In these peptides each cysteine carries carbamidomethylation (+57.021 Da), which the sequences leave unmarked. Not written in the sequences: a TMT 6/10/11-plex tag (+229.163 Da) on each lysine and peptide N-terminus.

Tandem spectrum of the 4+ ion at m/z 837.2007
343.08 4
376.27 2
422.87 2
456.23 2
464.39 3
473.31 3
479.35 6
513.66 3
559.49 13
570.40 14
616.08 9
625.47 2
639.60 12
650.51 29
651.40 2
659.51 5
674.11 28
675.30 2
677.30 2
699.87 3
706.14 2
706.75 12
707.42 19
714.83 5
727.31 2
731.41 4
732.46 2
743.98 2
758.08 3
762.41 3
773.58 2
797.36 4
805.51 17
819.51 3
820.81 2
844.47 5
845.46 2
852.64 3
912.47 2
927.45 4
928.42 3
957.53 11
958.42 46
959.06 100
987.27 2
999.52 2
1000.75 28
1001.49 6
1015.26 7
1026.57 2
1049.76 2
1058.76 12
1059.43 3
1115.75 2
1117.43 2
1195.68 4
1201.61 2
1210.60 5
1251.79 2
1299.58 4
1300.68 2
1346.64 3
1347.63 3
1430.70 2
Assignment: SQGNDILCLSLPDKPPPQPQQWNVR
Estimated confidence: confident, 99%
Mods: only the fixed ones
Elemental formula: C142[13C]8H239N39[15N]2O43S
Theoretical neutral mass: 3344.7705 Da
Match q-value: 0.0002
Protein's organism: Homo sapiens
Precursor neutral mass: 3344.774 Da
Order taken from the database: S1-D5, P12-D13, P15-Q18, P19-R25
Explained peaks:
464.39 y7++
559.49 b8++
616.08 b4 or b9++
639.60 y14+++
674.11 y11++
731.41 b5
732.46 b5 13C
844.47 b6
845.46 b6 13C
852.64 y12++
927.45 y7
928.42 y7 13C
957.53 b7
958.42 y14++
1000.75 b14++
1015.26 y15++
1058.76 y16++
1117.43 b8
1251.79 y19++
1346.64 y11
1347.63 y11 13C
1430.70 b11

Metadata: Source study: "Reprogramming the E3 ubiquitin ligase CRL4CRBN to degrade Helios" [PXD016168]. The biological material was derived from Homo sapiens. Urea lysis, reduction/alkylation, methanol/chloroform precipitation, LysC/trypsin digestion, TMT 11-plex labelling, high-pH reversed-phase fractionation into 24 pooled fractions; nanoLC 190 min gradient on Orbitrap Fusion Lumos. Conditions of this sample: run type: fraction series; strain: Jurkat; material: cells; health: T-cell acute lymphoblastic leukemia cell line; time: 4 hours; tmt channels: vehicle (DMSO) x3, ALV1 1 µM, ALV2 1 µM; fraction: 4. Protease used: trypsin. MS/MS on Orbitrap Fusion Lumos, fragmentation by CID. Fragment m/z values are accurate only to about 0.5.